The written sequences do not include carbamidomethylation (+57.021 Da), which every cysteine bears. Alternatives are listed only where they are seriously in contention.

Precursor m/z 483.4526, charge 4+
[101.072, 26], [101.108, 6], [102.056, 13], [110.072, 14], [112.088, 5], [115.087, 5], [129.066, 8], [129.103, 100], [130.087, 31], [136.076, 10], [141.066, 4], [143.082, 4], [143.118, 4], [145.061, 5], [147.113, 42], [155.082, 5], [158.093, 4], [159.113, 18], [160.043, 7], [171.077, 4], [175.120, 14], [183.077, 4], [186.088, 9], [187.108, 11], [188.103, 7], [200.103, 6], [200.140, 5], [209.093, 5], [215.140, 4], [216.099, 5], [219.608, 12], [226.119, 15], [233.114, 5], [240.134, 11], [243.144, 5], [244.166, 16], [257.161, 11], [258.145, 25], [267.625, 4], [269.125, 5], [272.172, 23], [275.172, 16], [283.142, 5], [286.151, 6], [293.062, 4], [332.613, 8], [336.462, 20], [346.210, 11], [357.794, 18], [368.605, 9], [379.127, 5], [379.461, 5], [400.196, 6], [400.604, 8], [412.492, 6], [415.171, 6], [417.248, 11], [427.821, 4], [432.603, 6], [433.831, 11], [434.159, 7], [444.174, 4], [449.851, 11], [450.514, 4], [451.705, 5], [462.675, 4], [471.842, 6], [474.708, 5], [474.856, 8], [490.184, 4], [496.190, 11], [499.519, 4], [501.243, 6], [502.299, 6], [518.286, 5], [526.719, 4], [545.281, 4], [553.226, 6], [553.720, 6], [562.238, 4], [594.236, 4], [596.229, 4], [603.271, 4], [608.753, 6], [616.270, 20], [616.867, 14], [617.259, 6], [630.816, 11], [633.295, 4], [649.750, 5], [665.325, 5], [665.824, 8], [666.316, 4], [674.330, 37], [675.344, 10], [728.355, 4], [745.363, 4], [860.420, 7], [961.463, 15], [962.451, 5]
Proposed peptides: {"ERNTDQASM(ox)PDNTAAQK and a calcium ion in place of two protons (+37.947 Da), position not fixed by the fragments": "strong, 90%"}
Marked peaks: 129.103 = y1-H2O, 147.113 = y1, 130.087 = y1-NH3, 101.072 = imm(Q), 258.145 = y2-NH3, 616.270 = b5, 275.172 = y2, 102.056 = a1, 417.248 = y4, 257.161 = y2-H2O, 346.210 = y3, 400.196 = b3, 286.151 = b2, 101.108 = imm(K), 501.243 = b4, 269.125 = b2-NH3, 451.705 = b8++, 112.088 = imm(R-NH3), 649.750 = y12-NH3++, 518.286 = y5, 562.238 = y11-CH4SO++, 594.236 = y11++

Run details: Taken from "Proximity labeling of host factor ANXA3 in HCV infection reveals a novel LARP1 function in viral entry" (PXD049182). Conditions of this sample: organism: Homo sapiens; hepatitis C virus; strain: Huh7.5; material: cell lysate streptavidin pull-down; extract: biotinylated proteins, streptavidin enrichment, in-gel trypsin digest. The peptides result from digestion with trypsin. The peptide ions were fragmented by HCD; the mass spectrometer was Q Exactive.